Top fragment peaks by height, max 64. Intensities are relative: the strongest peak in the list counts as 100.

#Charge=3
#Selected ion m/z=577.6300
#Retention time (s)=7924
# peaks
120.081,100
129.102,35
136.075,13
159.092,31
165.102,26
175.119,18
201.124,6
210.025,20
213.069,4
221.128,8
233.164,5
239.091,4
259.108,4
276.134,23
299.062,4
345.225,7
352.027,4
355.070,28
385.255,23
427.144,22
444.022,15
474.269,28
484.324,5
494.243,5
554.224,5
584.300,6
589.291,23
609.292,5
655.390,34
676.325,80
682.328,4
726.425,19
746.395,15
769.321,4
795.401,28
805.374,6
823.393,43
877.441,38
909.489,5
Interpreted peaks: imm F 120.081; y(6)+ 676.325; y(7)+ 823.393; b(7)+ 795.401; y(4)+ 474.269; y(5)+ 589.291; y(1)+ 175.119; y(3)+ 345.225; y(7)-H2O+ 805.374
Likeliest peptide: IKFGSFDIFSDEAVR
P(correct): 99%
Other possibilities: none
PTMs: none
Molecular formula: C80H119N19O24
Share of listed intensity explained: 44%
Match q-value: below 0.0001
Organism: Caenorhabditis elegans
Measured neutral mass: 1729.868 Da

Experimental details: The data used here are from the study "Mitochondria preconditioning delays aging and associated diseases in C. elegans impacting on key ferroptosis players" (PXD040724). In terms of species, the sample is from Caenorhabditis elegans. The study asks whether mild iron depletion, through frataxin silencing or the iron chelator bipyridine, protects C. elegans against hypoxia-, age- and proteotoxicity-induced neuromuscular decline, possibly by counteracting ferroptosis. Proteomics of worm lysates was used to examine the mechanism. Sample details: material: whole worms; extract: tryptic digest of worm lysate. The protein sample was treated with trypsin for digestion. MS used: Q Exactive.